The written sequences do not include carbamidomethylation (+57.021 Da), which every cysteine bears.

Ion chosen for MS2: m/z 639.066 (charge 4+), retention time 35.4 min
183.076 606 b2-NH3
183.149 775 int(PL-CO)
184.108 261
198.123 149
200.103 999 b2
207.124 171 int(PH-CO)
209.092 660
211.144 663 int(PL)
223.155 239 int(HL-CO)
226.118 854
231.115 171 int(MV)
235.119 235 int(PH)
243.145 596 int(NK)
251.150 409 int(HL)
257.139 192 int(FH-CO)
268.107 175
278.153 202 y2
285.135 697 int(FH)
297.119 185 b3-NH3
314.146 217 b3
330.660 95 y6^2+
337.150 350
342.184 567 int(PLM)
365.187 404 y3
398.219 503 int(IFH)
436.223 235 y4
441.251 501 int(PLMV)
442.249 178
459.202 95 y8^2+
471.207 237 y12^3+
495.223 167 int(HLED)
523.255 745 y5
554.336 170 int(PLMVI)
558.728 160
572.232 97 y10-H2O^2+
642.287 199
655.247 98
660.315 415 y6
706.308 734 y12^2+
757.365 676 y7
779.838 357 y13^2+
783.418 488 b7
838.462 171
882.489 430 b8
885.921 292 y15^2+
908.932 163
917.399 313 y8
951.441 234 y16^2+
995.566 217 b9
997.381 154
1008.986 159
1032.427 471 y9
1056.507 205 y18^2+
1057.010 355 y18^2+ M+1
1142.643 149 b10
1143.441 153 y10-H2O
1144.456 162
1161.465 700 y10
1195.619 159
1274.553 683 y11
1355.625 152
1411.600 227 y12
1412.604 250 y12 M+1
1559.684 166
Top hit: AQNKPLMVIFHLEDCPHSASMK (confidence 99%)
Chemical formula: C111H177N31O32S3 | Calculated mass: 2552.2338 Da | Share of listed intensity explained: 80%

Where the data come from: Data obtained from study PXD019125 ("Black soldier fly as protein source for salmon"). The analysed material came from Salmo salar. The study tested how diets with graded levels of black soldier fly larvae meal or paste, replacing part of the protein of a fishmeal and plant protein control diet, affect gut health, immune response and the skin mucus proteome of pre-smolt Atlantic salmon. Seven diets (two controls, three larvae meal levels, two larvae paste levels) were fed to triplicate tanks for seven weeks, and skin mucus from three fish per diet was analysed by label-free proteomics. Sample details: material: skin mucus; time: 7 weeks of feeding. Proteolysis: trypsin. Instrument: Q Exactive, HCD.